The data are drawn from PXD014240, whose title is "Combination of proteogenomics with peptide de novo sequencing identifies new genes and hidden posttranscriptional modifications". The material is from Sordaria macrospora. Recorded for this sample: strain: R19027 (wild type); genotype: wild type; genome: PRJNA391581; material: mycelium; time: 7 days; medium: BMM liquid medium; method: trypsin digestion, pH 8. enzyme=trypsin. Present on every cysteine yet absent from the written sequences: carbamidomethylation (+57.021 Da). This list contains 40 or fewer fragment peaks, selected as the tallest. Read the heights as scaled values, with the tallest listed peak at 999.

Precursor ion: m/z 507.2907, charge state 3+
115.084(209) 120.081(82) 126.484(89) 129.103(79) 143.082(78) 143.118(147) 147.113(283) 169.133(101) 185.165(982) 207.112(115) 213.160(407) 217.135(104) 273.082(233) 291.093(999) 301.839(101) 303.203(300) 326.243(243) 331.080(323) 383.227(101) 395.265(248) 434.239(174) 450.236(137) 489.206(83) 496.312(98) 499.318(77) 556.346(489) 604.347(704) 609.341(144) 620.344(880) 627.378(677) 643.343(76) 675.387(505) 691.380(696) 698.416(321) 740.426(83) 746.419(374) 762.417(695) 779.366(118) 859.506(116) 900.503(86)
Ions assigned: [(147.113, "y_1+ +K"), (303.203, "y_3+ +GV"), (434.239, "y_4+ +M"), (604.347, "y_6+ +GL"), (675.387, "y_7+ +A"), (746.419, "y_8+ +A"), (859.506, "y_9+ +I"), (213.160, "b_2+ +VI"), (326.243, "b_3+ +L"), (129.103, "y_1-H2O+"), (643.343, "b_6-H2O+"), (185.165, "a_2+")]
Peptide candidates:
1. VILM[Oxidation]TSIAAGLMGVK [likely]
2. VILMTSIAAGLM[Oxidation]GVK [long shot]
Positional isomers that this scan does not fully resolve.
Neutral mass: 1518.850 Da